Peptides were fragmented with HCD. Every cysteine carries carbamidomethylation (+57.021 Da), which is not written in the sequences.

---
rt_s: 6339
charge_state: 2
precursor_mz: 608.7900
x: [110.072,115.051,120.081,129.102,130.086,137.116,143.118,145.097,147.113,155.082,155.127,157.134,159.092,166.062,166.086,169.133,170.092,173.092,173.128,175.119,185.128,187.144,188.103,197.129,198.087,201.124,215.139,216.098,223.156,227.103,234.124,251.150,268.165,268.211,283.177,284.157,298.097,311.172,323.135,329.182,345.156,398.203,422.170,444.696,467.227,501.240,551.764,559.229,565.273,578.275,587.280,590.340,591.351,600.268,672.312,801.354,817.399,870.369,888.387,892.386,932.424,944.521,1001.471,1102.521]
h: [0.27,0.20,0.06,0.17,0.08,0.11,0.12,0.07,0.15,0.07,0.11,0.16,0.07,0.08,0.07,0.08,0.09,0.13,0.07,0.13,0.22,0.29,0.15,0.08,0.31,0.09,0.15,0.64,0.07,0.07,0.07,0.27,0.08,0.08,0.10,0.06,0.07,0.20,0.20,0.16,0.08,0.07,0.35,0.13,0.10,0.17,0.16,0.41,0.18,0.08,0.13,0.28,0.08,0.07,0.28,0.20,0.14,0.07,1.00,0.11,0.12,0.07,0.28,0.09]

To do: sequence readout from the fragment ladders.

A precursor at m/z 608.7900 with charge 2+ means a neutral mass of 1215.565 Da.

From the C-terminus, the y series, with water plus one proton (19.018) as its origin:
y1 147.113: +128.095 = K
y3 422.170: +275.057 = maybe C(+57.02) + D; order not shown
y4 559.229: +137.059 = H
y5 672.312: +113.083 = L/I
y6 801.354: +129.042 = E
y7 888.387: +87.033 = S
y8 1001.471: +113.084 = L/I
y9 1102.521: +101.050 = T
Subtracting the last y ion from MH+: 114.05 = maybe N, or G + G

Series: b; read from: N-terminus; start: a proton (1.007):
b? 115.051: +114.044 = maybe N, or G + G
b? 216.098: +101.047 = T
b? 329.182: +113.084 = L/I

So far the sequence reads {114.044}TLSELH{275.057}K, with masses in place of the unread parts. L is written for L/I.

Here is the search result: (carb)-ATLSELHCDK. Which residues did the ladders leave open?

114.044: (carb)-A, 114.043 by calculation
275.057: C(cam)D, 275.058 by calculation
Whole peptide: calculated 1215.555 Da, measured 1215.565.

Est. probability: 90%
Peak annotations:
y7 888.387
b2 216.098
y4 559.229
y3 422.170
b2-H2O 198.087
internal-TL-CO 187.144
y5 672.312
y8 1001.471
immonium H 110.072
internal-LH 251.150
b1 115.051
b3-H2O 311.172
y6 801.354
y1-H2O 129.102
y8++ 501.240
b3 329.182
y9++ 551.764
internal-TL 215.139
a2 188.103
y1 147.113
y7++ 444.696
internal-SELH 467.227
internal-LS 201.124
y9 1102.521
y1-NH3 130.086
internal-TL-H2O 197.129
internal-LH-CO 223.156
internal-LS-CO 173.128
internal-HC 298.097
parent-NH3++ 600.268
b7++ 398.203